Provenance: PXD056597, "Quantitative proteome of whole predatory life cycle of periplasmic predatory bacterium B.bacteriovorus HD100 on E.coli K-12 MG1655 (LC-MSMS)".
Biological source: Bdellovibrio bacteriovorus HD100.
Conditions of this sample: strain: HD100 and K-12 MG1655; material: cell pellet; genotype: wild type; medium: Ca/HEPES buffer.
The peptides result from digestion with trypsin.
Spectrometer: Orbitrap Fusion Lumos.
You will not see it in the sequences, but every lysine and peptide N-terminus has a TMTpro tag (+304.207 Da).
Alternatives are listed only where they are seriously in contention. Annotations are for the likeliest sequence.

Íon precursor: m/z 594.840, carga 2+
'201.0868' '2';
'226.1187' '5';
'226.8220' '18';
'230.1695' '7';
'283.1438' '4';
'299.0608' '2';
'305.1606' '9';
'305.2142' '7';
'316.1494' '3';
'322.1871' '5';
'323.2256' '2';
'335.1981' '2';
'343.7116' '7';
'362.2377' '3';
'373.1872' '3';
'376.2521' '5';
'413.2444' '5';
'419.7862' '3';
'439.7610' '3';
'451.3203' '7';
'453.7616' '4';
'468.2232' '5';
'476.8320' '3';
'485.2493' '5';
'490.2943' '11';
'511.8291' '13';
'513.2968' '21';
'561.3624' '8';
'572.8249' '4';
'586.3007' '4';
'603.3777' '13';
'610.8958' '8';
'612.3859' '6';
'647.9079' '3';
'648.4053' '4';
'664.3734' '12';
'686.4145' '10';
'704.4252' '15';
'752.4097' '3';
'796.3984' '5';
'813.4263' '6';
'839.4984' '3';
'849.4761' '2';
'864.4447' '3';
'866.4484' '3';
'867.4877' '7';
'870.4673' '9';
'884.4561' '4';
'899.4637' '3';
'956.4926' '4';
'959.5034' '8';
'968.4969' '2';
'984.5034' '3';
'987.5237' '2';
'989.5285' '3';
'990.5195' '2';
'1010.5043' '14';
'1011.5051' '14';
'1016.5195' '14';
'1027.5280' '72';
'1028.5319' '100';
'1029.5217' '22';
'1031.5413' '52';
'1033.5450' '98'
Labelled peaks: 305.1606 = y2-NH3, 305.2142 = whole tag, 322.1871 = y2, 376.2521 = b1, 468.2232 = y3-NH3, 485.2493 = y3, 490.2943 = b2, 586.3007 = y4, 603.3777 = b3, 686.4145 = b4-H2O, 704.4252 = b4, 796.3984 = y6-NH3, 813.4263 = y6, 839.4984 = a5, 849.4761 = b5-H2O, 867.4877 = b5
Top candidate: ANLTYFR - 0.90
Chemical formula: C49[13C]7H86N12[15N]2O14
Calculated mass: 1187.6623 Da
Share of listed intensity explained: 15%
Bonds covered: 5 of 6
Precursor neutral mass: 1187.665 Da
Residues whose order the peaks leave open: F6-R7